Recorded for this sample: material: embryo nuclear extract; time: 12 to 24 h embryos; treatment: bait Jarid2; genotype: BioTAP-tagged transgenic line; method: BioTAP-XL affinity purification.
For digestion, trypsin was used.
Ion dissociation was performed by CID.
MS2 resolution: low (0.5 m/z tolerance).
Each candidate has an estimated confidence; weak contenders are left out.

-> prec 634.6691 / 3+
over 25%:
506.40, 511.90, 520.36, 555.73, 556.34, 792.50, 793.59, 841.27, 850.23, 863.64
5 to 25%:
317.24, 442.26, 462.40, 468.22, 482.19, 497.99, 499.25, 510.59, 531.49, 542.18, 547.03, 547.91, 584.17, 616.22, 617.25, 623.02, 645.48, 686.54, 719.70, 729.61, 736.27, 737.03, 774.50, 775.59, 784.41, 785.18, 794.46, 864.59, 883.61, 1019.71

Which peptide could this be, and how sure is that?
ENHGANIFGVAFNTLLGK, probability 99%

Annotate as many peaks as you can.
317.24 is y3+, 442.26 is b8++, 482.19 is y9++, 510.59 is y10++, 520.36 is b10++, 531.49 is y5+, 547.03 is b11-H2O++, 555.73 is b11++, 584.17 is y11++, 645.48 is y6+, 686.54 is b13++, 736.27 is b7+, 737.03 is b14++, 774.50 is y7-H2O+, 775.59 is y7-NH3+, 792.50 is y7+, 841.27 is b16-H2O++, 850.23 is b16++, 863.64 is y8+, 864.59 is y8+ iso1, 883.61 is b8+, 1019.71 is y10+

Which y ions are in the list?
y3, y5, y6, y7, y8, y9, y10 and y11.

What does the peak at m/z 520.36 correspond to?
m/z 520.36 is identified as b10++, representing the first 10 residues (ENHGANIFGV), charge 2+.